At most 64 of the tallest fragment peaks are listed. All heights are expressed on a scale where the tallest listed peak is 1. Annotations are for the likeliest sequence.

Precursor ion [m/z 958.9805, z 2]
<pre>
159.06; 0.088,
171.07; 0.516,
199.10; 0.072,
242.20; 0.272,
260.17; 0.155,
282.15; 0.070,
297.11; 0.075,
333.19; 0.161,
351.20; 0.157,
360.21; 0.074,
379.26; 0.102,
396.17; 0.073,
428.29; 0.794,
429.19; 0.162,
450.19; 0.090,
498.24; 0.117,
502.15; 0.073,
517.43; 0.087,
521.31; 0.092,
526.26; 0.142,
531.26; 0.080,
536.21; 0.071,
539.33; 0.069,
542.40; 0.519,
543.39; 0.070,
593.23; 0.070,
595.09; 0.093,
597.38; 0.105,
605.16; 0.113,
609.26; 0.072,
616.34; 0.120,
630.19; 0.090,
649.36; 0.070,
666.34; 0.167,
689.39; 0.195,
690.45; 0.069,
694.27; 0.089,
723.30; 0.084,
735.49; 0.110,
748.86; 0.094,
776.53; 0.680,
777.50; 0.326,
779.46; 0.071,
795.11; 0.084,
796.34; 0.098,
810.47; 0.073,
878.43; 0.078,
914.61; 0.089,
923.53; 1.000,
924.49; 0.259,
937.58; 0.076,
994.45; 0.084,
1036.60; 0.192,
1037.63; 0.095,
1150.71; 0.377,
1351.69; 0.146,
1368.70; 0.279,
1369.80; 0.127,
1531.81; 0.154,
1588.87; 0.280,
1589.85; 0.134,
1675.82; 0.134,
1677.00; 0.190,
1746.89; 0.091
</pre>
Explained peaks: b(2) = 171.07 | b(3) = 242.20 | y(2) = 260.17 | y(4) = 428.29 | y(4) 13C = 429.19 | a(6) = 521.31 | b(6)-H2O = 531.26 | y(5) = 542.40 | y(5) 13C = 543.39 | y(6) = 689.39 | y(6) 13C = 690.45 | y(7) = 776.53 | y(7) 13C = 777.50 | y(13)++ = 795.11 | y(16)-H2O++ = 914.61 | y(8) = 923.53 | y(8) 13C = 924.49 | b(9) = 994.45 | y(9) = 1036.60 | y(9) 13C = 1037.63 | y(10) = 1150.71 | y(11)-NH3 = 1351.69 | y(11) = 1368.70 | y(11) 13C = 1369.80 | y(12) = 1531.81 | y(13) = 1588.87 | y(13) 13C = 1589.85 | y(14) = 1675.82 | y(15) = 1746.89
Rank 1: AVASGYW(diox)NLFSFNPALK (confidence 90%)
Elemental formula: C91H129N21O25; Calculated mass: 1915.9468 Da; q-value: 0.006; From protein: Pyruvate:ferredoxin oxidoreductase (Ccel_0016, B8I3S7); Species: Ruminiclostridium cellulolyticum; Order taken from the database: A1-V2, P14-A15, L16-K17

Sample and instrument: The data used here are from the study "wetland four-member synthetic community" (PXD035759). The sample: organism: Ruminiclostridium cellulolyticum + Desulfovibrio vulgaris + Methanospirillum hungatei + Methanosaeta concilii; strain: H10 + Hildenborough + JF-1 + GP6; material: cells (quad-culture cell pellet); medium: modified VM medium with 10 g/L cellulose. Digestion: trypsin. MS2 spectra: HCD, acquired on LTQ Orbitrap Elite. Fragment m/z values are accurate only to about 0.5.